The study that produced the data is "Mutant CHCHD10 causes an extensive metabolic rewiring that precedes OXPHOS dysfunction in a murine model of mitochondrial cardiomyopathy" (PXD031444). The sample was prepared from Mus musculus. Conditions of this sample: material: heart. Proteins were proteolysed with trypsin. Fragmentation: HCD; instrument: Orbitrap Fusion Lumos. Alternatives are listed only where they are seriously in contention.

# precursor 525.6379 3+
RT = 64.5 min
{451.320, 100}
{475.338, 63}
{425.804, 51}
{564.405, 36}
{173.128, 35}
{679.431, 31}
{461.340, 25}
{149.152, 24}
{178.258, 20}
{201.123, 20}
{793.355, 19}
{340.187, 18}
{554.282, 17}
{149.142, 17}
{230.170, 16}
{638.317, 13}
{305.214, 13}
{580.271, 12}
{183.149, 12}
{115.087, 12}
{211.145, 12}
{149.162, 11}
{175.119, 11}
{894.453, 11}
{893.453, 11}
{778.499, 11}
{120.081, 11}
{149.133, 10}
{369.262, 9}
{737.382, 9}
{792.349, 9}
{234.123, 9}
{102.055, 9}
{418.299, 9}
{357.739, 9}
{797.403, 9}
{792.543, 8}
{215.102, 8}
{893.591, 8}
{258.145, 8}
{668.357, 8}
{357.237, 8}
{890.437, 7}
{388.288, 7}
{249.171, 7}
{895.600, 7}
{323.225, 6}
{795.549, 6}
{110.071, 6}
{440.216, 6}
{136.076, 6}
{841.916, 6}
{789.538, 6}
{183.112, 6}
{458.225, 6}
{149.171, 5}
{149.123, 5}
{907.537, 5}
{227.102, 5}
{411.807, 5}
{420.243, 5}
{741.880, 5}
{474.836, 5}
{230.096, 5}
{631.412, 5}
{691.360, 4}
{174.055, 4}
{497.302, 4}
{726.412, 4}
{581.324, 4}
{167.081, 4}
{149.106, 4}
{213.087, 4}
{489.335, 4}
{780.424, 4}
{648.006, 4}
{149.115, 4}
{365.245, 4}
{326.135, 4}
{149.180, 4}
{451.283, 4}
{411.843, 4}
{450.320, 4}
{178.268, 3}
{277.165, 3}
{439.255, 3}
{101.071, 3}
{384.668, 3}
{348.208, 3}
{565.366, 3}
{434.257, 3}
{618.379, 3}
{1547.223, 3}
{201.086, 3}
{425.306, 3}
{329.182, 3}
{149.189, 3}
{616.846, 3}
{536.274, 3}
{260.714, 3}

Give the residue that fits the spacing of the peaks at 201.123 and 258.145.
The gap comes to 57.022. The residue that fits is glycine (G), residue mass 57.021.

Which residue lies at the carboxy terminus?
The residue is lysine (K).

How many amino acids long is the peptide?
12 residues long.

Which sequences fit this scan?
1. SLGAEPLEVDLK(tmtpro), 99%

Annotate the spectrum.
Imm-E 102.055, a2 173.128, b2-H2O 183.112, b2 201.123, b3 258.145, whole tag 305.214, b4 329.182, internal-EPL 340.187, internal-PLEV 439.255, b5-H2O 440.216, y1 451.320, b5 458.225, internal-PLEVD 554.282, y2 564.405, b7 668.357, y3 679.431, y4 778.499, b8 797.403, y5 907.537

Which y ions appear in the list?
y1, y2, y3, y4 and y5.

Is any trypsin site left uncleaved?
It has none.

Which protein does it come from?
NAD(P) transhydrogenase, mitochondrial (Nnt, Q61941), residues 268 to 279.

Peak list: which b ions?
b2, b3, b4, b5, b7 and b8.